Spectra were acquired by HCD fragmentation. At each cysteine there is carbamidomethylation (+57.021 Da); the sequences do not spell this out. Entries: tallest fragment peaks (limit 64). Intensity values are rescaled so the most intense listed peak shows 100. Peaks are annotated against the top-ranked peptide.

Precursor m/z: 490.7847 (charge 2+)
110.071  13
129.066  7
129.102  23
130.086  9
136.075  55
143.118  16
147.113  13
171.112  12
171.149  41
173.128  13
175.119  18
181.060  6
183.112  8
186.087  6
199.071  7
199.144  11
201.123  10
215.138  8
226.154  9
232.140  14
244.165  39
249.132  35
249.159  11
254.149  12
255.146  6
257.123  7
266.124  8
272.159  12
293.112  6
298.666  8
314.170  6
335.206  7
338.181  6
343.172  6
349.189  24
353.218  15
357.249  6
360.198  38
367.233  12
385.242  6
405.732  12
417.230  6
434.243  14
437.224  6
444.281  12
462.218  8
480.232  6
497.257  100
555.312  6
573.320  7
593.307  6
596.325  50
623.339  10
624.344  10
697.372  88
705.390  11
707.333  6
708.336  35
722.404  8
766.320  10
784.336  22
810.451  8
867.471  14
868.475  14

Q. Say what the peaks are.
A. 175.119 (y1 +R), 232.140 (y2 +G), 360.198 (y3 +Q), 497.257 (y4 +H), 249.132 (y4 2+), 596.325 (y5 +V), 298.666 (y5 2+), 697.372 (y6 +T), 349.189 (y6 2+), 810.451 (y7 +I), 405.732 (y7 2+), 867.471 (y8 +G), 434.243 (y8 2+), 171.112 (b2 +LG), 385.242 (b4 +IT), 343.172 (y3-NH3), 480.232 (y4-NH3), 367.233 (b4-H2O), 143.118 (a2), 357.249 (a4), 173.128 (TV-CO internal), 183.112 (TV-H2O internal), 186.087 (QG internal), 201.123 (TV internal), 215.138 (IT internal), 254.149 (GIT-H2O internal), 266.124 (HQ internal), 272.159 (GIT internal), 338.181 (TVH internal), 110.071 (imm. H), 868.475 (y8 13C)

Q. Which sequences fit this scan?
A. LGITVHQGR, very high